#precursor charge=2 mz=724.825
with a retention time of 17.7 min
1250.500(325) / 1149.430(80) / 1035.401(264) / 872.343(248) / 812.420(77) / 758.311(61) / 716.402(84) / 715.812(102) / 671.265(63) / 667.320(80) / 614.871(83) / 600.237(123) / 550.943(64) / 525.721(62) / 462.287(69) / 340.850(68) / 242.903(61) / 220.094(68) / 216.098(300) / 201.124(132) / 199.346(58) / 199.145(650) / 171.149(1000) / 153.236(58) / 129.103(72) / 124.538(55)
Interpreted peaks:
y2 +NS: 220.09
y5 +HDQ: 600.24
y6 +A: 671.27
y7 +S: 758.31
y8 +N: 872.34
y9 +Y: 1035.40
y11 +TN: 1250.50
b2 +VV: 199.15
a2: 171.15
p-H2O 2+: 715.81
VT internal: 201.12
TN internal: 216.10
Candidates, best first:
* VVTNYNSAHDQNS: 99%
PTMs: none
Share of listed intensity explained: 77%
Backbone bonds with an ion: 7 of 12
Organism: Homo sapiens
Observed mass: 1447.635 Da
Order not shown by the fragments: T3-N4, H9-Q11, N12-S13

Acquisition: The sample material stems from Homo sapiens. Spectra were acquired by HCD fragmentation.